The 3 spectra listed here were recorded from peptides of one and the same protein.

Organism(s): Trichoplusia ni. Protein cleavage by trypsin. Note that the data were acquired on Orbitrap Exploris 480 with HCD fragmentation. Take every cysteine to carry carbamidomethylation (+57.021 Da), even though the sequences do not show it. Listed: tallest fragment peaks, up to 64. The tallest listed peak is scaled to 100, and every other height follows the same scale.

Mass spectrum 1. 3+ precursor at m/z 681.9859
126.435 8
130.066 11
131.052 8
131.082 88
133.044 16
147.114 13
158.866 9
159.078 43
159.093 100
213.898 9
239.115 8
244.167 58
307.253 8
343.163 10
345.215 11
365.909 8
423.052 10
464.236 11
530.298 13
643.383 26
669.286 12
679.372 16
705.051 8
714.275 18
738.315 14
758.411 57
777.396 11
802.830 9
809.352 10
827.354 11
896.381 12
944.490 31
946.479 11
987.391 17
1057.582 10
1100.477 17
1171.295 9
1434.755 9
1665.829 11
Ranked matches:
* SASDDHTICLWDINATPK, probability 99%
Labelled peaks: {"Imm-W": 159.09, "a2": 131.08, "y2": 244.17, "y7": 758.41, "b2": 159.08, "y8": 944.49, "y6": 643.38, "b7": 714.28, "b9": 987.39, "b10": 1100.48, "Imm-C(cam)": 133.04, "y1": 147.11, "y5": 530.30, "y8-NH3++": 464.24, "y14-H2O": 1665.83, "b8": 827.35, "y3": 345.22, "y9": 1057.58, "internal-DIN": 343.16, "b8-H2O": 809.35, "internal-HT": 239.12}

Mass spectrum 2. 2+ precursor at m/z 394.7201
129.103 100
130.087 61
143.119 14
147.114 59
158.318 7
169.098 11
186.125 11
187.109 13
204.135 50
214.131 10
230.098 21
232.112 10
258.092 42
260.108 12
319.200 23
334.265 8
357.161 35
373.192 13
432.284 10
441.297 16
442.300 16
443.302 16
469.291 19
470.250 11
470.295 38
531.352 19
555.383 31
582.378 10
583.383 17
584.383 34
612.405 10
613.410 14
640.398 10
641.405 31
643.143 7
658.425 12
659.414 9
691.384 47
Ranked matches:
* PCVIATK, probability 98%
Labelled peaks: {"y1-H2O": 129.10, "y1-NH3": 130.09, "y1": 147.11, "y6": 691.38, "b2": 258.09, "b3": 357.16, "y3": 319.20, "a2": 230.10, "y5": 531.35, "internal-CVI": 373.19, "b4": 470.25, "y4": 432.28}

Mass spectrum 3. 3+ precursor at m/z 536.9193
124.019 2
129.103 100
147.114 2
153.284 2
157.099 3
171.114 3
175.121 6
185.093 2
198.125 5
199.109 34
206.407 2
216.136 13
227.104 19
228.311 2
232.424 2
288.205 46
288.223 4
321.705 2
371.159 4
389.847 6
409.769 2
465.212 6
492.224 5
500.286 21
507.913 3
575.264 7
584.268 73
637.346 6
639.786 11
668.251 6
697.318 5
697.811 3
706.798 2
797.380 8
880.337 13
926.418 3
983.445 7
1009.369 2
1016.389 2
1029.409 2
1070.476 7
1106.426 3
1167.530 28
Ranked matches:
* SKPEPSGECHPDLR, probability 99%
Labelled peaks: {"y10++": 584.27, "y2": 288.21, "b2-NH3": 199.11, "y10": 1167.53, "y4": 500.29, "internal-PE": 227.10, "b2": 216.14, "y11-H2O++": 639.79, "y6": 797.38, "y9": 1070.48, "y8": 983.45, "y10-H2O++": 575.26, "y1": 175.12, "internal-PSGECH": 668.25, "y12+++": 465.21, "y5": 637.35, "y8++": 492.22, "b2-H2O": 198.13, "y12++": 697.32, "internal-EPSG": 371.16, "y13+++": 507.91, "y7": 926.42, "b3++": 157.10, "internal-PS": 185.09}

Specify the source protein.
Probable histone-binding protein Caf1 (LOC113509042, A0A7E5X604).

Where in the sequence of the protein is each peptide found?
PCVIATK (139-145), SKPEPSGECHPDLR (161-174), SASDDHTICLWDINATPK (197-214).

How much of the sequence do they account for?
Of 432 residues, they cover 39 (9%).